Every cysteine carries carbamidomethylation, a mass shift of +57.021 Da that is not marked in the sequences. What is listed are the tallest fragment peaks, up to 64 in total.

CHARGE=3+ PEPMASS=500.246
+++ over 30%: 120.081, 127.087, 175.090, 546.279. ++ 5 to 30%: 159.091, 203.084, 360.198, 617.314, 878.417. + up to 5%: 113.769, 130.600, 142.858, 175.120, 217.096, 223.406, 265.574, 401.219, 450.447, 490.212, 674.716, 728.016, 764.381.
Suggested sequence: AMFSALNFAWANR
Match confidence: 99%
Modified residues: none; Theoretical neutral mass: 1497.7187 Da; Matched intensity: 79%; Protein match: tRNA-splicing ligase RtcB (rtcB, A0A060HJR9); Residues: 293-305; Precursor neutral mass: 1497.716 Da
Annotation: 120.08 is immonium F, 159.09 is immonium W, 175.09 is a2, 175.12 is y1, 203.08 is b2, 360.20 is y3, 490.21 is b5-H2O, 546.28 is y4, 617.31 is y5, 764.38 is y6, 878.42 is y7

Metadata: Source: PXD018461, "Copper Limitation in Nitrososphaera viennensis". Sampled organism(s): Nitrososphaera viennensis EN76. Sample conditions: strain: EN76; material: cells; treatment: copper limitation (TETA chelator); time: 13 days; extract: TRIzol protein extract. Enzymatic digestion was performed using trypsin. The peptides were measured on Q Exactive Plus. Fragment m/z values are singly charged equivalents where a charge could be assigned, and as recorded otherwise.